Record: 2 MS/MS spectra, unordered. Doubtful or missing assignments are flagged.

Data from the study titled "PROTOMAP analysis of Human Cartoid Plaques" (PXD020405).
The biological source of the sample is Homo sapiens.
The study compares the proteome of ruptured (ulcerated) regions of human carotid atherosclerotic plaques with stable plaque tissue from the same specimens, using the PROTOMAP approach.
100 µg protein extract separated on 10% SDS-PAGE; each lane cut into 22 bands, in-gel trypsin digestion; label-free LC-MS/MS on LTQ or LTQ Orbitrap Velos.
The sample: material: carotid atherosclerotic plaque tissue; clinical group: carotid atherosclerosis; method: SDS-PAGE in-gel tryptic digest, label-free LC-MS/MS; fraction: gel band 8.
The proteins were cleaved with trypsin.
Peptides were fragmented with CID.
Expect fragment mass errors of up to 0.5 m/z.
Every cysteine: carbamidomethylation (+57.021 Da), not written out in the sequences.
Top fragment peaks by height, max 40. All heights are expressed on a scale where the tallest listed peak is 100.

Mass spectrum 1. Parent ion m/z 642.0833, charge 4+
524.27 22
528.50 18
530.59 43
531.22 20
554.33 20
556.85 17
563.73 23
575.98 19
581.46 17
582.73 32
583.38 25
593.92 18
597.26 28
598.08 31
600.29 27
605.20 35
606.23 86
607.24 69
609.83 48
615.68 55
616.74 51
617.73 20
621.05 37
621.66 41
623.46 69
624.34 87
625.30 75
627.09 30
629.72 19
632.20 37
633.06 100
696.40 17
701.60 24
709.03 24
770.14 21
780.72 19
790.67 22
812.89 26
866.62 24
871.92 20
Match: no reliable match

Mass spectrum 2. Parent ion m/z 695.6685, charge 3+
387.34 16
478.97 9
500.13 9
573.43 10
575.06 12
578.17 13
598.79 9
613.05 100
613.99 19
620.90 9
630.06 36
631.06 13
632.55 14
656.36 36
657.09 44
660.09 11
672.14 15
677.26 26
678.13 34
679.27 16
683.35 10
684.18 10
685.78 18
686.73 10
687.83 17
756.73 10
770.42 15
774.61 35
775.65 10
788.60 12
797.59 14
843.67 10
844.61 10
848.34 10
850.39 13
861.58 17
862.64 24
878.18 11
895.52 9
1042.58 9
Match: unassigned